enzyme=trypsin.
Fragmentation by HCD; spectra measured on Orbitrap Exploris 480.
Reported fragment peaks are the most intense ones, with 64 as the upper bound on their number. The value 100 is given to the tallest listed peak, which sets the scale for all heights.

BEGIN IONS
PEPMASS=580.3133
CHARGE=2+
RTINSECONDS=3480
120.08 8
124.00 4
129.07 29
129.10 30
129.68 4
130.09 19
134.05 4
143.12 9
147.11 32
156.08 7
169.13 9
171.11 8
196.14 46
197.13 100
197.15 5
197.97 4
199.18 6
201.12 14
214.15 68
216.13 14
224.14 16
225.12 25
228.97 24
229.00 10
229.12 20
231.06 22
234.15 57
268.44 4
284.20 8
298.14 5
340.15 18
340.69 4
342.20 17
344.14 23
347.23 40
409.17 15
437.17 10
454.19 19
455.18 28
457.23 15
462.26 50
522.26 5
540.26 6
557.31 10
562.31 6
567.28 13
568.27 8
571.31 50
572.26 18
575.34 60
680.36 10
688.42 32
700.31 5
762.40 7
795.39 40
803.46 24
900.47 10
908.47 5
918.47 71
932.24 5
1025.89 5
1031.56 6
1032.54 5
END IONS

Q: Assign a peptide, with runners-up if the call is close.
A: QIDDILDLSK
Reliability: 99%

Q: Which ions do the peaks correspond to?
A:
918.47 → y8
214.15 → a2
575.34 → y5
234.15 → y2
571.31 → prec-H2O++
462.26 → y4
347.23 → y3
795.39 → b7-H2O
147.11 → y1
688.42 → y6
129.10 → y1-H2O
455.18 → b4-NH3
225.12 → b2-NH3
803.46 → y7
344.14 → int. IDD
231.06 → int. DD
229.12 → int. ID
454.19 → b4-H2O
130.09 → y1-NH3
340.15 → b3-NH3
342.20 → int. DIL
224.14 → b2-H2O
457.23 → int. IDDI
201.12 → int. LS
216.13 → y2-H2O
567.28 → b5-H2O
680.36 → b6-H2O
900.47 → y8-H2O
568.27 → b5-NH3
1031.56 → y9
908.47 → b8-H2O